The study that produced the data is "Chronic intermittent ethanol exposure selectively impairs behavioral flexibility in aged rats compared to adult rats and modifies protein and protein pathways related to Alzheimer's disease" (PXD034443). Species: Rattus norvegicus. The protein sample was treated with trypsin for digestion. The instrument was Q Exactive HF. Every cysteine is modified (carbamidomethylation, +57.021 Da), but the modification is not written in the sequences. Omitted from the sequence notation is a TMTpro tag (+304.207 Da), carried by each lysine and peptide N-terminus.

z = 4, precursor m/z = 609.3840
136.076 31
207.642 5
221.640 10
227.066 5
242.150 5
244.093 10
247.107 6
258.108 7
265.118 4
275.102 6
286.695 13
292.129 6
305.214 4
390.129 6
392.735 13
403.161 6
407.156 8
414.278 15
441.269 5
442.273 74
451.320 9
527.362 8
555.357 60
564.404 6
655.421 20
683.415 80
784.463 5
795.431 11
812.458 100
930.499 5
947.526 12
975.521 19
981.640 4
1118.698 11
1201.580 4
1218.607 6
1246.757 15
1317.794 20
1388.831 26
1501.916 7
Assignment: KLMHQAALLGQALK, probability 0.99
Molecular formula: C92[13C]21H195N23[15N]6O26S
Monoisotopic mass: 2433.5075 Da
Mass error: -0.3 ppm
Share of listed intensity explained: 15%
Backbone bonds with an ion: 8 of 13
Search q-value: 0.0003
Organism: Rattus norvegicus
Measured neutral mass: 2433.507 Da
Peaks accounted for: 305.21 -> cleaved tag; 451.32 -> y1; 564.40 -> y2; 981.64 -> b3; 1118.70 -> b4; 1246.76 -> b5; 1317.79 -> b6; 1388.83 -> b7; 1501.92 -> b8